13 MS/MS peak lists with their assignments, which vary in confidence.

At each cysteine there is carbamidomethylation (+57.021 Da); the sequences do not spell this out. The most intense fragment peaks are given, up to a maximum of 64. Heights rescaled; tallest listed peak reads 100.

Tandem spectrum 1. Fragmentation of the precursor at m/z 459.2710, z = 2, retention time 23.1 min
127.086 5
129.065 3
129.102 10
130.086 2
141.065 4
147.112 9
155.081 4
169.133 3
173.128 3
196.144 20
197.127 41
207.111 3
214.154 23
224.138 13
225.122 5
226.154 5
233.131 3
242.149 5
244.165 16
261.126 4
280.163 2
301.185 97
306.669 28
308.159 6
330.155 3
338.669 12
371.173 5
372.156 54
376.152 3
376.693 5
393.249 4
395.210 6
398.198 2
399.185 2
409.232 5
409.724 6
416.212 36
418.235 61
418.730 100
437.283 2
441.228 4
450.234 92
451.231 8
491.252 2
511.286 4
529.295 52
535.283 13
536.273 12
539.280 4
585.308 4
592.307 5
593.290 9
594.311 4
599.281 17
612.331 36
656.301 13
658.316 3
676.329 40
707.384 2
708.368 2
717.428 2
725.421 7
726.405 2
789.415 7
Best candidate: unknown

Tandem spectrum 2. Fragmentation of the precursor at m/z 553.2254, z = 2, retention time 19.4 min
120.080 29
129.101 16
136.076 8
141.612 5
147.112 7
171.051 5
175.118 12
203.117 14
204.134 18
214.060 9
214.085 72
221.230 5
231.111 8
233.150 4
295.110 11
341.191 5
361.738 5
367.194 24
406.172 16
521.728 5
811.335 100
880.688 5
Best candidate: FM[Oxidation]PSYCER (outside chance, 25%)
Fragment annotation:
811.34 y6
120.08 Imm-F
406.17 y6(2+)
175.12 y1
295.11 b2
136.08 Imm-Y
231.11 b2-64

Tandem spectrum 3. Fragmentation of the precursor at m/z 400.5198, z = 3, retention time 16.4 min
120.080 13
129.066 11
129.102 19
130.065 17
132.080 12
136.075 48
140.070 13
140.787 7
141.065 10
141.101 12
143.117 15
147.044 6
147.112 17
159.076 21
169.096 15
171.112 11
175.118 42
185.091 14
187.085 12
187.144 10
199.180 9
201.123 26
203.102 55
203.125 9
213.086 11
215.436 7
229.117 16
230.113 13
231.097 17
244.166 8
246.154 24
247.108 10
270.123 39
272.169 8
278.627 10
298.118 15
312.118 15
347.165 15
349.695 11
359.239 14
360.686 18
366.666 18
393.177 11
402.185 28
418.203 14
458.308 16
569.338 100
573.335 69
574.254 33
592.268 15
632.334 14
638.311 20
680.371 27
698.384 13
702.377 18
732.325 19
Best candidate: no confident match

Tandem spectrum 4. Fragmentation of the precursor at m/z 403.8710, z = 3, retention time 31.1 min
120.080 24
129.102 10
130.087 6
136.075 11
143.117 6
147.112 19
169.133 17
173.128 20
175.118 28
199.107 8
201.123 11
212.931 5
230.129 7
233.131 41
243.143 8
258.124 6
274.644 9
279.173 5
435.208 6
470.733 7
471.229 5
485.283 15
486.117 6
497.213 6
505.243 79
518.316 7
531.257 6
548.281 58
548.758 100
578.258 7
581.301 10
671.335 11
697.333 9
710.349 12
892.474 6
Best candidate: unknown

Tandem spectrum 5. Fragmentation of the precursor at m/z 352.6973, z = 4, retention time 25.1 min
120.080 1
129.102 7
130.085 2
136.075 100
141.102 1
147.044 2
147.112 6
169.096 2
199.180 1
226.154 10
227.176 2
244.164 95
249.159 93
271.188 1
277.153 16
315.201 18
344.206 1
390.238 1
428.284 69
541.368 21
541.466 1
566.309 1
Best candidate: no confident match

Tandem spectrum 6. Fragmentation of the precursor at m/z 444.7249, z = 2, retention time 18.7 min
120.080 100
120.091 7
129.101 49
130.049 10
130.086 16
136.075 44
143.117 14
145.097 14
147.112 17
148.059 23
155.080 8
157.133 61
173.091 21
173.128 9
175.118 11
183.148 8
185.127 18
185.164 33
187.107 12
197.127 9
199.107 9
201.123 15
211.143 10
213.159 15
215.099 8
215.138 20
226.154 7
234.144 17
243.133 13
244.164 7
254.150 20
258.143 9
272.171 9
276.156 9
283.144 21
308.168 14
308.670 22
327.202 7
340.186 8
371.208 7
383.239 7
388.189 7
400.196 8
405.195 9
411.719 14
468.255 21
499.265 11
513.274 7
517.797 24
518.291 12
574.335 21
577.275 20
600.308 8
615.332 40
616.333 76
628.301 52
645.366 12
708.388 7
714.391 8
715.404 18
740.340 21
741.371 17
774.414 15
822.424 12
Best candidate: unassigned

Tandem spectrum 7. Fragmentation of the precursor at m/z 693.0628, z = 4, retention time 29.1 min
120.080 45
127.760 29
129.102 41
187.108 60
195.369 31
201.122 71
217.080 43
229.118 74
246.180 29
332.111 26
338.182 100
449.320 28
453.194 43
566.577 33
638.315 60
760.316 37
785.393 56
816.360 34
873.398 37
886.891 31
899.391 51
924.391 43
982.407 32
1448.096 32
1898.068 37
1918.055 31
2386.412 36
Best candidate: none found

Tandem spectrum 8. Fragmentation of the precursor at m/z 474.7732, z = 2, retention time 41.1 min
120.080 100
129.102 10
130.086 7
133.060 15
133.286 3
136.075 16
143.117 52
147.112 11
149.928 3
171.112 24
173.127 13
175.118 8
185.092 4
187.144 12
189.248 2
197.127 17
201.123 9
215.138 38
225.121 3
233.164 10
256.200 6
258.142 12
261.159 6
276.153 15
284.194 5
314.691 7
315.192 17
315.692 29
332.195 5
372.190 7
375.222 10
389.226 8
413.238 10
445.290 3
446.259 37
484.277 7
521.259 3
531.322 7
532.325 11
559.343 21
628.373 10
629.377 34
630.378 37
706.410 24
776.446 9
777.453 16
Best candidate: ELFLAVEK (secure, 98%)
Theoretical neutral mass: 947.5328 Da | Mass error: -1.0 ppm | Source protein: ANK_REP_REGION domain-containing protein (vab-19, G5EDN8) | Stretches of unproven order: E1-L2
Fragment annotation:
120.08 Imm-F
143.12 int(AV-28)
215.14 a2
446.26 y4
706.41 y6
171.11 int(AV)
559.34 y5
276.15 y2
258.14 y2-18
147.11 y1
413.24 int(LAVE)
375.22 y3
233.16 int(LF-28)
129.10 y1-18
130.09 y1-17
372.19 b3-18
261.16 int(LF)
332.20 int(FLA)
284.19 int(LAV)
225.12 b2-18

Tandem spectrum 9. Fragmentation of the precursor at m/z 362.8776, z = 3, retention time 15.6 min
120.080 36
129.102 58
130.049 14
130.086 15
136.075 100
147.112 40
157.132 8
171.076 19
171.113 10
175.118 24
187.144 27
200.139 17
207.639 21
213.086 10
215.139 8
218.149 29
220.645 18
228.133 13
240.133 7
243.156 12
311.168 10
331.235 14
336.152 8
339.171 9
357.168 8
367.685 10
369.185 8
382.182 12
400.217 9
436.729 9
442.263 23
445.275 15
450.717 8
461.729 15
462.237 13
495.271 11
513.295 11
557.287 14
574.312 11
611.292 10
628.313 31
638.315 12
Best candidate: AKEIAENLAK (secure, 98%)
Theoretical neutral mass: 1085.6081 Da | Mass error: +2.7 ppm | Source protein: Cyclin L homolog cyl-1 (cyl-1, G5EBX3) | Stretches of unproven order: A1-K2, E3-I4
Fragment annotation:
129.10 y1-18
147.11 y1
218.15 y2
442.26 b4
200.14 b2
445.28 y4
130.09 y1-17
331.24 y3
557.29 y5-17
462.24 b9-17(2+)
574.31 y5
513.30 b5
311.17 b3-18

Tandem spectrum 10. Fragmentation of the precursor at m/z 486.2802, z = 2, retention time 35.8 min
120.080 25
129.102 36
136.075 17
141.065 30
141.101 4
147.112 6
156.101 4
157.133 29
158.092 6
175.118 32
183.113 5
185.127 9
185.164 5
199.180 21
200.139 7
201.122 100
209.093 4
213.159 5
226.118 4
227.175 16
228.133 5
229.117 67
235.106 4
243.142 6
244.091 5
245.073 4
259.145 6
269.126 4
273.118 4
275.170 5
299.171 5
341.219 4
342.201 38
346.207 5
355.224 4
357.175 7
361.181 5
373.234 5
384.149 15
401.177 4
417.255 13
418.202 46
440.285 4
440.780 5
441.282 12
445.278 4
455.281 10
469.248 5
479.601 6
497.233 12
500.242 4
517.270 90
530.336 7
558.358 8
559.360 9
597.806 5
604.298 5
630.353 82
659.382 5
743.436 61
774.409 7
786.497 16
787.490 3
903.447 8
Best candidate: DIIIVGADR (secure, 98%)
Theoretical neutral mass: 970.5447 Da | Mass error: +1.1 ppm | Source protein: Laminin-like protein lam-2 (lam-2, Q18823) | Stretches of unproven order: D1-I2, A7-D8
Fragment annotation:
201.12 a2
517.27 y5
630.35 y6
229.12 b2
743.44 y7
418.20 y4
342.20 b3
175.12 y1
199.18 int(II-28)
227.18 int(II)
455.28 b4
158.09 y1-17
361.18 y3
228.13 int(VGA)
213.16 int(IV)
244.09 int(GAD)
185.16 int(IV-28)
401.18 y4-17
341.22 int(IVGA)
500.24 y5-17
273.12 y2-17

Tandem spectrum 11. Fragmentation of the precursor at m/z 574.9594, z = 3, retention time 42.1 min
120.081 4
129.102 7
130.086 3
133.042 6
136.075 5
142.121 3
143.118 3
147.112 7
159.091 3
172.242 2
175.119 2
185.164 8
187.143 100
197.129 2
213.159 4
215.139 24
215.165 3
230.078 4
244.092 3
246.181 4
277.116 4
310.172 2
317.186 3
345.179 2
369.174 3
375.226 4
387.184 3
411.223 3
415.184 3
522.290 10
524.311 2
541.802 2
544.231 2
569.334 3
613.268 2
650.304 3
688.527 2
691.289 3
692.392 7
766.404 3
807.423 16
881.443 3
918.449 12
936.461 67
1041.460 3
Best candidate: VILNELCDQNITYK (probable, 90%)
Theoretical neutral mass: 1721.8658 Da | Mass error: -5.5 ppm | Source protein: WH2 domain-containing protein (CELE_Y4C6B.1, Q9UB01) | Stretches of unproven order: V1-I2, L3-E5, Q9-N10
Fragment annotation:
185.16 a2
129.10 y1-18
147.11 y1
133.04 Imm-C(cam)
136.08 Imm-Y
213.16 b2
1041.46 y8
130.09 y1-17
881.44 y7
411.22 y3
569.33 b5
766.40 y6
524.31 y4
310.17 y2

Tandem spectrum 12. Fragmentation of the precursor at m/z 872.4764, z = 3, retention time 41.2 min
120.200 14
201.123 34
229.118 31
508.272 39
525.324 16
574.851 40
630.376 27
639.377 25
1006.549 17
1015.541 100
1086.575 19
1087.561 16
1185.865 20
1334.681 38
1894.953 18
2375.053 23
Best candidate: no confident match

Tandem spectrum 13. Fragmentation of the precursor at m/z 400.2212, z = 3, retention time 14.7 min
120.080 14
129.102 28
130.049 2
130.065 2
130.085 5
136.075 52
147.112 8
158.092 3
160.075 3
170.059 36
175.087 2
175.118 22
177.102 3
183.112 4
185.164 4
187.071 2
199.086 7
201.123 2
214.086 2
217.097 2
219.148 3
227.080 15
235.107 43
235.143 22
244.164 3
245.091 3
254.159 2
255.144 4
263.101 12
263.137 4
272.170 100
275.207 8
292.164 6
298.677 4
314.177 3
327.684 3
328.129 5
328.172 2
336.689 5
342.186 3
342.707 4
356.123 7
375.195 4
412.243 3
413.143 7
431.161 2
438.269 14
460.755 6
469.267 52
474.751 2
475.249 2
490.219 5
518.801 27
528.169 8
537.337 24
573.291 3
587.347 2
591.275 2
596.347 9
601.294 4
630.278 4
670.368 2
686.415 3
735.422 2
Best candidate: no confident match

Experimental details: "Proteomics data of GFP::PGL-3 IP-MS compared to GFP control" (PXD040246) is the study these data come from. Derived from Caenorhabditis elegans. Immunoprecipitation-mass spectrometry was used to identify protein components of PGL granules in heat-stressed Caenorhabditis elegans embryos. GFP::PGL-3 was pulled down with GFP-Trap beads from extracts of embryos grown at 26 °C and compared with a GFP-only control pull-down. Conditions of this sample: material: embryos; treatment: heat stress (26 °C); extract: GFP-Trap immunoprecipitation. For digestion, trypsin was used. Spectra were acquired by HCD fragmentation; the instrument was Orbitrap Exploris 480.